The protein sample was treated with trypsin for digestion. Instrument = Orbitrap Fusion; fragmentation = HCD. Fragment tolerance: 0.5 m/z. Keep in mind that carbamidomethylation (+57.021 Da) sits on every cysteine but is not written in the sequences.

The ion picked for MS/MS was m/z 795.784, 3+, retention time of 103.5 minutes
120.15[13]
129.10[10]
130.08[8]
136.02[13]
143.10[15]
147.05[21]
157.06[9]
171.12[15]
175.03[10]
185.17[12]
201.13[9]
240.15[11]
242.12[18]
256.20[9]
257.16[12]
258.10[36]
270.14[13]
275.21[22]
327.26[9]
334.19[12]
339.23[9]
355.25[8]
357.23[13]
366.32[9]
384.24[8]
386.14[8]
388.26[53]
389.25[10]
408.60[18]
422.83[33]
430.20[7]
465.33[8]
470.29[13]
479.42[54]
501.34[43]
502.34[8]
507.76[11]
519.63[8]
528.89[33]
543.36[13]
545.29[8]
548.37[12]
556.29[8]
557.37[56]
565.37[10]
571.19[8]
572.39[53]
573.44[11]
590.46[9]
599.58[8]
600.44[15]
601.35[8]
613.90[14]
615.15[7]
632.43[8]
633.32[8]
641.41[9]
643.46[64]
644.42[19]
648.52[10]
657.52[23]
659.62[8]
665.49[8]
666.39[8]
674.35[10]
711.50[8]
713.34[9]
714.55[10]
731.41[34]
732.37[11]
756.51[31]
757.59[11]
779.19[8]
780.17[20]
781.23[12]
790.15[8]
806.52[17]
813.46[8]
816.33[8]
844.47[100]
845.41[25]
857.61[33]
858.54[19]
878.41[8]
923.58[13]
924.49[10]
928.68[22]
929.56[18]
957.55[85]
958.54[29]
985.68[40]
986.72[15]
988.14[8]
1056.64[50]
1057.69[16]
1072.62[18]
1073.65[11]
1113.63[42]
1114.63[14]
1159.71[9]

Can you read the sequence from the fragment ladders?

Precursor m/z 795.784, charge 3+, neutral mass 2384.330 Da.

The y-ion series, read from the C-terminus, with a start of 19.018 (water plus a proton):
y1 147.05: +128.03 = K/Q
y2 275.21: +128.16 = K/Q
y3 388.26: +113.05 = L/I
y4 501.34: +113.08 = L/I
y5 572.39: +71.05 = A
y6 643.46: +71.07 = A
y7 756.51: +113.05 = L/I
y8 857.61: +101.10 = T
y9 928.68: +71.07 = A
y10 985.68: +57.00 = G
y11 1072.62: +86.94 = S
y12 1159.71: +87.09 = S
Subtract the last y ion from the whole peptide (MH+): 1225.63 = a gap, left open

The b-ion series, read from the N-terminus, with a start of 1.007 (one proton):
b(n) 545.29: +544.28 = a gap, left open
b(n) 674.35: +129.06 = E
b(n) 731.41: +57.06 = G
b(n) 844.47: +113.06 = L/I
b(n) 957.55: +113.08 = L/I
b(n) 1056.64: +99.09 = V
b(n) 1113.63: +56.99 = G

The complement of y 1159.71 lies 113.00 from b 1113.63: L/I

The steps fix <gap 544.28>EGLLVGLSSGATLAALL(K/Q)(K/Q), where a mass stands for residues that they leave open. L is written for L/I.

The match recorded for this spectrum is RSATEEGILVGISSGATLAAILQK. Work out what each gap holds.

RSATE accounts for the 544.28 gap (calc. 544.261).
Its calculated mass is 2384.327 Da, and the precursor gives 2384.330.

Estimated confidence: 99%
Annotation: 129.10 y1-H2O+ or a1+ | 147.05 y1+ | 257.16 y2-H2O+ | 275.21 y2+ | 366.32 b7++ | 388.26 y3+ | 389.25 y3+ isotope | 422.83 b8++ | 479.42 b9++ | 501.34 y4+ | 502.34 y4+ isotope | 528.89 b10++ | 545.29 b5+ | 557.37 b11++ | 572.39 y5+ | 573.44 y5+ isotope | 613.90 b12++ | 643.46 y6+ | 644.42 y6+ isotope | 648.52 b13-H2O++ | 657.52 b13++ | 665.49 y14++ | 674.35 b6+ | 713.34 b7-H2O+ | 731.41 b7+ | 732.37 b7+ isotope | 756.51 y7+ | 757.59 y7+ isotope | 790.15 prec-H2O+++ | 844.47 b8+ | 845.41 b8+ isotope | 857.61 y8+ | 858.54 y8+ isotope | 928.68 y9+ | 957.55 b9+ | 958.54 b9+ isotope | 985.68 y10+ | 986.72 y10+ isotope | 1056.64 b10+ | 1057.69 b10+ isotope | 1072.62 y11+ | 1073.65 y11+ isotope | 1113.63 b11+ | 1114.63 b11+ isotope | 1159.71 y12+